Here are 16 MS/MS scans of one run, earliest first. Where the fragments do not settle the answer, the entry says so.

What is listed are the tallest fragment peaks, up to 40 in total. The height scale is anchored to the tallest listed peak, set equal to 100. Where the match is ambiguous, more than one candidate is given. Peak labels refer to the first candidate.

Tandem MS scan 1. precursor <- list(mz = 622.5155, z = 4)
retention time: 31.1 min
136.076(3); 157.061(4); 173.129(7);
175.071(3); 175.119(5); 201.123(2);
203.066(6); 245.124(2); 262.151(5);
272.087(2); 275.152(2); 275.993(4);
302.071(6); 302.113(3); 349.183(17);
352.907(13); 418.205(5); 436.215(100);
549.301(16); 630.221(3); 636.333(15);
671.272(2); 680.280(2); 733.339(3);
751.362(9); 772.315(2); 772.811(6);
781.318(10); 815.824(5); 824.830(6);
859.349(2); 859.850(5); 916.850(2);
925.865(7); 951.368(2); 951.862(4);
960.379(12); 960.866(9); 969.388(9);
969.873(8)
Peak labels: y1 +R 175.12, y2 +S 262.15, y3 +S 349.18, y4 +S 436.22, y5 +L 549.30, y5^2+ 275.15, y6 +S 636.33, y7 +D 751.36, b5 630.22, b11^2+ 680.28, b13^2+ +SD 781.32, b14^2+ +S 824.83, b16^2+ +SD 925.87, b17^2+ +S 969.39, y2-NH3 245.12, y4-H2O 418.21, y7-H2O 733.34, b11-H2O^2+ 671.27, b13-H2O^2+ 772.32, b13-NH3^2+ 772.81, b14-H2O^2+ 815.82, b15-H2O^2+ 859.35, b15-NH3^2+ 859.85, b16-H2O^2+ 916.85, b17-H2O^2+ 960.38, b17-NH3^2+ 960.87, int(SS-H2O) 157.06, int(SL-CO) 173.13, int(SS) 175.07, int(SL) 201.12, int(SD) 203.07, imm(Y) 136.08
Best hit: ESM(ox)EHPRPYSESDSSDSLSSSR with an M+1 precursor - 0.98
Backbone bonds with an ion: 11 of 21 | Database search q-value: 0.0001 | Order not fixed by the main ion series: E1-H5, P6-E11, S12-D13

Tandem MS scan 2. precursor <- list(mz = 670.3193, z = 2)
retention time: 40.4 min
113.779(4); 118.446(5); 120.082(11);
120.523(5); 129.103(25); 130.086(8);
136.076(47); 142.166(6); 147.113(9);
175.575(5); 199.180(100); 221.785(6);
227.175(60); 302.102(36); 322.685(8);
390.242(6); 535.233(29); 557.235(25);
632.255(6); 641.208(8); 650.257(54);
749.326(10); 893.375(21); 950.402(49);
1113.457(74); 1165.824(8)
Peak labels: y1 +K 147.11, y5 535.23, y6 +N(deam) 650.26, y7 +V 749.33, y9 +GS 893.38, y10 +G 950.40, y11 +Y 1113.46, y11^2+ 557.24, b2 +II 227.18, b3 +Y 390.24, y1-H2O 129.10, y1-NH3 130.09, a2 199.18, imm(Y) 136.08
Best hit: IIYGGSVN(deam)GGNC(cam)K - 0.99
Precursor error: +0.2 ppm | Backbone bonds with an ion: 7 of 12 | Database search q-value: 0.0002 | Organism: Arabidopsis thaliana | Order not fixed by the main ion series: G5-S6, G9-C12

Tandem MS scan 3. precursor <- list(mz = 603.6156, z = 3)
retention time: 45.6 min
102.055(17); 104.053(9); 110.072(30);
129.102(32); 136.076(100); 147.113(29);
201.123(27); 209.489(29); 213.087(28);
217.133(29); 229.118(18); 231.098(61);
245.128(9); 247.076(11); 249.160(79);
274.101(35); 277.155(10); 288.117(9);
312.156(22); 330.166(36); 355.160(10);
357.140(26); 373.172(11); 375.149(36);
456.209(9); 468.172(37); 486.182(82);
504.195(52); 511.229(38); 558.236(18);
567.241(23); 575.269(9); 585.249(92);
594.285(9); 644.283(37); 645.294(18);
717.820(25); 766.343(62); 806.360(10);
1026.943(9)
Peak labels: y1 +K 147.11, y7 806.36, y12^2+ 644.28, y13^2+ +F 717.82, y14^2+ +P 766.34, y14^3+ 511.23, b2 +IY 277.16, y1-H2O 129.10, a2 249.16, imm(E) 102.06, imm(H) 110.07, imm(Y) 136.08
Best hit: IYPFSGEAHGSDEDRK with an M+1 precursor - 0.85; anything else - 0.15
Backbone bonds with an ion: 5 of 15 | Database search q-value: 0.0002 | Order not fixed by the main ion series: I1-Y2, S5-H9, G10-R15

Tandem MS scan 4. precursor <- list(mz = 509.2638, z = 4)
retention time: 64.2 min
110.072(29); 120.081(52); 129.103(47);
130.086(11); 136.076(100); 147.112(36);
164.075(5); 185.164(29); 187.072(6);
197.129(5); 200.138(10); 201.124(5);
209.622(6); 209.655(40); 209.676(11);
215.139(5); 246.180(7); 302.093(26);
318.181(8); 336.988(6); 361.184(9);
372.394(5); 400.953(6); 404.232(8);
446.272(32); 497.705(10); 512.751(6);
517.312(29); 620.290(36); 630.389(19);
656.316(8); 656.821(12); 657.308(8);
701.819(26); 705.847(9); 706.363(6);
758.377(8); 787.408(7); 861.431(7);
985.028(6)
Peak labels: y1 +K 147.11, y2 +V 246.18, y7 787.41, y11^2+ 620.29, y12^2+ +Y 701.82, b2 +AK 200.14, b4 +GF 404.23, b5 +I 517.31, b6 +L 630.39, y1-H2O 129.10, y1-NH3 130.09, b3-H2O^2+ 120.08, int(GE) 187.07, int(GFI) 318.18, int(KGFI) 446.27, imm(H) 110.07, imm(Y) 136.08
Best hit: AKGFILYGEEHEFGAHVK with an M+2 precursor - 0.90
Backbone bonds with an ion: 8 of 17 | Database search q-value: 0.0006 | Order not fixed by the main ion series: A1-K2, G3-F4, G8-H11, E12-H16

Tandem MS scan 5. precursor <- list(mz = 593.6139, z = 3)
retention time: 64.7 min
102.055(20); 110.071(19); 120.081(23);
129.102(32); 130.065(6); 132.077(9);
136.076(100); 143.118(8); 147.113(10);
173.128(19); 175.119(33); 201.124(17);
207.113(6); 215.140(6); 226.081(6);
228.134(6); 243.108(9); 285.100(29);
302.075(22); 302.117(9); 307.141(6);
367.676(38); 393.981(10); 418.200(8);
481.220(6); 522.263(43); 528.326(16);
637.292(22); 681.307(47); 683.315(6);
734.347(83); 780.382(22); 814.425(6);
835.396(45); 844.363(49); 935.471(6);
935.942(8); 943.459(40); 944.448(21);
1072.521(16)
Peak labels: y1 +R 175.12, y4 +AFE 522.26, y5 +D 637.29, y6 +P 734.35, y6^2+ 367.68, y7 +T 835.40, y7^2+ 418.20, b2 +HM(ox) 285.10, b4 +PV 481.22, b6 +AE 681.31, b7 +Y 844.36, int(VT-CO) 173.13, int(VT) 201.12, imm(E) 102.06, imm(H) 110.07, imm(F) 120.08, imm(Y) 136.08
Best hit: HM(ox)PVAEYVTPDAFER with an M+1 precursor - 0.98
Backbone bonds with an ion: 9 of 14 | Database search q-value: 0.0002 | Order not fixed by the main ion series: H1-M2, P3-V4, A5-E6, A12-E14

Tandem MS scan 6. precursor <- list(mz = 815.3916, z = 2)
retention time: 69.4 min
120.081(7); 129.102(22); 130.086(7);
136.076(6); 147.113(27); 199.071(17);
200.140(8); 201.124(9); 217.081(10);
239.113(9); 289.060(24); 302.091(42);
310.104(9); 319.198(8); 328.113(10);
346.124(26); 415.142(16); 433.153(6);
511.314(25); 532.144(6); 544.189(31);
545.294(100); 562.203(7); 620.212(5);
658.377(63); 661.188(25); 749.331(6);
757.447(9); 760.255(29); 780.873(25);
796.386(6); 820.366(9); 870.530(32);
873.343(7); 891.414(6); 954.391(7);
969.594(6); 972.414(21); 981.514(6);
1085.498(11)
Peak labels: y1 +K 147.11, y3 +TA 319.20, y5 +PE 545.29, y6 +L 658.38, y7 +V 757.45, y8 +L 870.53, y9 +V 969.59, b2 +C(triox)H 289.06, b4 +QD 532.14, b5 +E 661.19, b6 +V 760.26, b7 +L 873.34, b8 +V 972.41, b9 +L 1085.50, y1-H2O 129.10, y1-NH3 130.09, y2-H2O 200.14, y2-NH3 201.12, b8-H2O 954.39
Best hit: C(triox)HQDEVLVLPETAK - 0.85; anything else - 0.15
Precursor error: -1.8 ppm | Backbone bonds with an ion: 9 of 13 | Organism: Arabidopsis thaliana | Order not fixed by the main ion series: C1-H2, Q3-D4, P10-E11, T12-A13

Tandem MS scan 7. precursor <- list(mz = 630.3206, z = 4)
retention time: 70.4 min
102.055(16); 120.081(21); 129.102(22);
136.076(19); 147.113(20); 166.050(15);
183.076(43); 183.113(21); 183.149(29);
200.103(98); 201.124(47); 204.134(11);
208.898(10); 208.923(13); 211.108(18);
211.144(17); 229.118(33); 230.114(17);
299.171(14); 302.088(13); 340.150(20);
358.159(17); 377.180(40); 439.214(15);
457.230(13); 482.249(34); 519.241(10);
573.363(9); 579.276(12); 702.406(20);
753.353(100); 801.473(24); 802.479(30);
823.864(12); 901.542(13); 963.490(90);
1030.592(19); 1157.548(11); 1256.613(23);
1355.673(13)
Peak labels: y1 +K 147.11, y2 +G 204.13, y5 +ADE 519.24, y7 +PH 753.35, y7^2+ 377.18, y9 +PI 963.49, y9^2+ 482.25, b2 +AQ 200.10, b3 +V 299.17, y1-H2O 129.10, b2-NH3 183.08, int(VT-H2O) 183.11, int(PI-CO) 183.15, int(VT) 201.12, int(VE-H2O) 211.11, int(PI) 211.14, int(VE) 229.12, int(TGA) 230.11, int(VEE-H2O) 340.15, int(VEE) 358.16, imm(E) 102.06
Best hit: AQVEEDLREGVTGAVPIPHADEGK with an M+1 precursor - 0.90
Backbone bonds with an ion: 7 of 23 | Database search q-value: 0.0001 | Order not fixed by the main ion series: A1-Q2, E4-V15, P16-I17, P18-H19, A20-E22

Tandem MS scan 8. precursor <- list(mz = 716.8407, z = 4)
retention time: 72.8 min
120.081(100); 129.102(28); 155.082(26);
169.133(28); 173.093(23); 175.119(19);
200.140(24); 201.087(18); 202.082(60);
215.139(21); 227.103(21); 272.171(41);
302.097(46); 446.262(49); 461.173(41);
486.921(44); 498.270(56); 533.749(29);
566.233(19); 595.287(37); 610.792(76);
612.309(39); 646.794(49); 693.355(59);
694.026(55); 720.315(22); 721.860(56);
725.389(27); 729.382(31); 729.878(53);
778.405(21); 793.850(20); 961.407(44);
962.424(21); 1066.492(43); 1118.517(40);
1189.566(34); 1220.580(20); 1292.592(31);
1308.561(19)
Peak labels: y4 446.26, y11 1189.57, y11^2+ 595.29, y13^2+ +PV 693.36, y14^2+ +G 721.86, y15^2+ +L 778.41, b3^2+ +SKE 173.09, b9 961.41, b12 +FAE 1308.56, y1-H2O 129.10, imm(F) 120.08
Best hit: SKEDDSDLAFAELGPVSDTTTTHPTTK with an M+1 precursor - 0.90
Backbone bonds with an ion: 7 of 26 | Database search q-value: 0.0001 | Order not fixed by the main ion series: S1-E3, D4-A9, F10-E12, P15-V16, S17-H23, P24-K27

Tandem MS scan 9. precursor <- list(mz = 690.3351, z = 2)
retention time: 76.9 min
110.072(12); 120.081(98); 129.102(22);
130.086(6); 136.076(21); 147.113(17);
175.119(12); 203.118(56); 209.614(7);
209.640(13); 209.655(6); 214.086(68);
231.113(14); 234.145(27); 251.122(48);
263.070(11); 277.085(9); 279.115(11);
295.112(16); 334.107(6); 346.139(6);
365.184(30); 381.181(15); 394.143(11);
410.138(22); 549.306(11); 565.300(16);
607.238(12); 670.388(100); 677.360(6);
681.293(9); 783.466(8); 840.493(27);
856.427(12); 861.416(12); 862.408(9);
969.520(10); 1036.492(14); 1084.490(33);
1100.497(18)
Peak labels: y1 +R 175.12, y6 670.39, y7 +L 783.47, y8 +G 840.49, b3 +FDM(ox) 410.14, b3-CH4SO 346.14, int(M(ox)EG) 334.11, imm(F) 120.08
Best hit: FDM(ox)EGLPADLVR with an M+1 precursor - 0.80; anything else - 0.20

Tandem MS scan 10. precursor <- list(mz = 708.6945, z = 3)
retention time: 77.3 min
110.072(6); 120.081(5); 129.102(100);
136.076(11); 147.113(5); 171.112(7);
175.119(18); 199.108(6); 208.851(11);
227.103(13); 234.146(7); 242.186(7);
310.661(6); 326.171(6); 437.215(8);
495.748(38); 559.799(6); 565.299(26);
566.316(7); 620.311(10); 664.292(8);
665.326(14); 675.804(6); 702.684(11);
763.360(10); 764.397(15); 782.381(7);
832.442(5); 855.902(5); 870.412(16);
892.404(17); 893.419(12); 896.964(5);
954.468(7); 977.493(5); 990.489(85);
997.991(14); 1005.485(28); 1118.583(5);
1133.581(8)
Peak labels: y1 +R 175.12, y3 +FD 437.22, y5 +VE 665.33, y6 +V 764.40, y8 +PE 990.49, y8^2+ 495.75, y9 +K 1118.58, y9^2+ 559.80, y14^2+ 832.44, y15^2+ +E 896.96, y16^2+ +D 954.47, y17^2+ +S 997.99, b6 664.29, b7 +V 763.36, b8 +E 892.40, b9 +L 1005.49, b10 +K 1133.58, b2-NH3 199.11, a9 977.49, prec-NH3^3+ 702.68, int(PE) 227.10, int(LK) 242.19, int(PEV) 326.17, imm(F) 120.08
Best hit: KSDEGFVELKPEVVEFDR with an M+1 precursor - 0.99
Backbone bonds with an ion: 13 of 17 | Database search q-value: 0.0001 | Order not fixed by the main ion series: G5-F6, P11-E12, V14-E15, F16-D17

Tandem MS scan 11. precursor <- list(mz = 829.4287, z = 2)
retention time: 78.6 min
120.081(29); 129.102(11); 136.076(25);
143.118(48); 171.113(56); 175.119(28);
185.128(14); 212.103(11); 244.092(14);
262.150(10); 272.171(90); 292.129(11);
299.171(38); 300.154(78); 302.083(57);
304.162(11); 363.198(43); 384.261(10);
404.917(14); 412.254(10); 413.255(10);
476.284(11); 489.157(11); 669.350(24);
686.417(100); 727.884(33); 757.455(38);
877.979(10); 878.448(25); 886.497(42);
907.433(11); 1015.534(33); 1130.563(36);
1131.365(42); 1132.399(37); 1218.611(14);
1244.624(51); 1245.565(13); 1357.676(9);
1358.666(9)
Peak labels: y1 +R 175.12, y2 +S 262.15, y3 +T 363.20, y4 +I 476.28, y6 +PL 686.42, y7 +A 757.46, y8 +E 886.50, y9 +E 1015.53, y10 +D 1130.56, b2 +GL 171.11, b3 +E 300.15, a2 143.12
Best hit: GLELNDEEAPLITSR with an M+1 precursor - 0.99
Backbone bonds with an ion: 11 of 14 | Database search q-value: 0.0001 | Order not fixed by the main ion series: G1-L2, L4-N5, P10-L11

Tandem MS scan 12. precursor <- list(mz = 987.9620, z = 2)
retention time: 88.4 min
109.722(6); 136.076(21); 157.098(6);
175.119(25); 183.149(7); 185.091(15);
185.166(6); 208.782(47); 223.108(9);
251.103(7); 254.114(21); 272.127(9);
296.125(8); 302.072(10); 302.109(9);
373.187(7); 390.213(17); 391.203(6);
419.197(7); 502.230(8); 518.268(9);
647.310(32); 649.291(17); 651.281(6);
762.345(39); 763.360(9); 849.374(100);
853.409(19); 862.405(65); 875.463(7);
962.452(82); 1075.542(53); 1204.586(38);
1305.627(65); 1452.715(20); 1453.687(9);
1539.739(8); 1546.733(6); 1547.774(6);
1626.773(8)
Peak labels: y1 +R 175.12, y3 +TN 390.21, y4 +Q 518.27, y5 +E 647.31, y6 +D 762.35, y7 +S 849.37, y8 +L 962.45, y9 +L 1075.54, y10 +E 1204.59, y11 +T 1305.63, y12 +F 1452.72, y13 +S 1539.74, y14 +S 1626.77, y15^2+ +P 862.41, b2 +YS 251.10, y3-NH3 373.19, y15-H2O^2+ 853.41, b6-H2O 651.28, a2 223.11, int(SP-CO) 157.10, int(SP) 185.09, int(SPS-H2O) 254.11, int(SPS) 272.13, int(PSSF) 419.20, imm(Y) 136.08
Best hit: YSPSSFTELLSDEQTNR with an M+1 precursor - 0.99
Backbone bonds with an ion: 14 of 16 | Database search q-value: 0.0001 | Order not fixed by the main ion series: Y1-S2, T15-N16

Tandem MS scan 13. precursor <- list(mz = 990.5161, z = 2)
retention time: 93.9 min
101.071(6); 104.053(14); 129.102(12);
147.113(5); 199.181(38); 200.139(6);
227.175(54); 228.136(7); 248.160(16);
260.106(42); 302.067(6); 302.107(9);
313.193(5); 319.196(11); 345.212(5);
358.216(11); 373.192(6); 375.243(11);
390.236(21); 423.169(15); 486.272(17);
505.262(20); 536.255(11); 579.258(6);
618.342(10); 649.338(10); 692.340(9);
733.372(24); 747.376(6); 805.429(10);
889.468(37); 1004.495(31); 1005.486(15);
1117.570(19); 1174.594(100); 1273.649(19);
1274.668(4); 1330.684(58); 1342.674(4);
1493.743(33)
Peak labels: y1 +K 147.11, y2 +T 248.16, y3 +A 319.20, y4 +A 390.24, y5 +D 505.26, y6 +I 618.34, y7 +D 733.37, y9 +GV 889.47, y10 +D 1004.50, y11 +L 1117.57, y12 +G 1174.59, y13 +V 1273.65, y14 +G 1330.68, y15 +Y 1493.74, y15^2+ 747.38, b2 +LI 227.18, b3 +M 358.22, b4 +Q 486.27, b5 +Y 649.34, b7 +GV 805.43, y1-H2O 129.10, a2 199.18, int(MQ) 260.11, int(IMQ) 373.19, int(MQY) 423.17, int(IMQY) 536.26, imm(Q) 101.07, imm(M) 104.05
Best hit: LIMQYGVGLDGVDIDAATK with an M+1 precursor - 0.99
Backbone bonds with an ion: 16 of 18 | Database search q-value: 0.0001 | Order not fixed by the main ion series: G11-V12

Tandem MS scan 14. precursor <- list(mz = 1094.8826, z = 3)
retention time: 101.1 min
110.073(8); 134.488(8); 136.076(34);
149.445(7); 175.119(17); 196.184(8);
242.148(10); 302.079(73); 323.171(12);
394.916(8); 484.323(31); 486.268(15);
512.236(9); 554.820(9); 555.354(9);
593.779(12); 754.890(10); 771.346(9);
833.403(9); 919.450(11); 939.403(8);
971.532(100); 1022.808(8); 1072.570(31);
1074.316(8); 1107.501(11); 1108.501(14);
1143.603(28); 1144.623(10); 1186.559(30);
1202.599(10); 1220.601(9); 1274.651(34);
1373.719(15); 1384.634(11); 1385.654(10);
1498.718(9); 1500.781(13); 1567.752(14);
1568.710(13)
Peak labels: y1 +R 175.12, y10 971.53, y10^2+ 486.27, y11 +T 1072.57, y12 +A 1143.60, y13 +M 1274.65, y14 +V 1373.72, b14 1567.75, b6-NH3^2+ 323.17, imm(H) 110.07
Best hit: HISPLNSIDDFNDVGPSVVMATPGGLQSGLSR with an M+2 precursor - 0.55; anything else - 0.45

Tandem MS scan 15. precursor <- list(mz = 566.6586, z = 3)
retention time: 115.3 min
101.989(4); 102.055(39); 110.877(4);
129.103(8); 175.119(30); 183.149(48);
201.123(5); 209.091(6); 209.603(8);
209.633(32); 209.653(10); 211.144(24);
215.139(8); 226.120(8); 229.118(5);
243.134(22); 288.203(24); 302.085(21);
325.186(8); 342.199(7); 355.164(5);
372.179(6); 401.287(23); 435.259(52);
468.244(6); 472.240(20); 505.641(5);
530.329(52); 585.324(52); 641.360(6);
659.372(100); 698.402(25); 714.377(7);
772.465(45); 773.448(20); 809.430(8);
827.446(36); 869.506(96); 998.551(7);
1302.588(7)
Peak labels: y1 +R 175.12, y2 +L 288.20, y3 +I 401.29, y4 +E 530.33, y5 +E 659.37, y7 +PL 869.51, y7^2+ 435.26, y8 +E 998.55, b4 472.24, b5 +I 585.32, b6 +L 698.40, b7 +E 827.45, y5-H2O 641.36, b2-H2O 226.12, b3-H2O 325.19, int(PL-CO) 183.15, int(VE-CO) 201.12, int(PL) 211.14, int(EI-CO) 215.14, int(VE) 229.12, int(EI) 243.13, int(VEI) 342.20, int(LEE) 372.18, imm(E) 102.06
Best hit: DKVEILEPLEEILR with an M+2 precursor - 0.99
Backbone bonds with an ion: 9 of 13 | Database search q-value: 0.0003 | Order not fixed by the main ion series: D1-E4, P8-L9

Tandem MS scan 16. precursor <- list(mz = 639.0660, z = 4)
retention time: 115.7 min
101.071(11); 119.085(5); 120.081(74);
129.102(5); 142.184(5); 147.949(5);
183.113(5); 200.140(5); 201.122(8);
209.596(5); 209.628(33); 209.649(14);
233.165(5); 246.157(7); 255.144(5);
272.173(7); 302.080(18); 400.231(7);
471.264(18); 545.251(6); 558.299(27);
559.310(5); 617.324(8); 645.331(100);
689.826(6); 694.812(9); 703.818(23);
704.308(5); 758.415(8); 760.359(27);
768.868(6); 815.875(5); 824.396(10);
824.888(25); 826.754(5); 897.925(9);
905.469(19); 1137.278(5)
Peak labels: y2 +PR 272.17, y3 +Q 400.23, y4 +A 471.26, y5 +S 558.30, y6 +S 645.33, y7 +L 758.42, b12^2+ 703.82, b13^2+ +L 760.36, b14^2+ +Q 824.40, b15^2+ +F 897.93, y2-NH3 255.14, b12-H2O^2+ 694.81, b14-NH3^2+ 815.88, int(LS-H2O) 183.11, int(LS) 201.12, imm(Q) 101.07, imm(F) 120.08
Best hit: KSEDLSM(ox)HLDSFLQFLSSAQPR with an M+1 precursor - 0.90
Backbone bonds with an ion: 9 of 21 | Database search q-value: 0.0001 | Order not fixed by the main ion series: K1-F12, P21-R22

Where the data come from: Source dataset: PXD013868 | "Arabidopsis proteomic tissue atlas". The origin of the sample is Arabidopsis thaliana. The proteins underwent trypsin digestion. Fragment spectra were generated by HCD and measured on Q Exactive HF.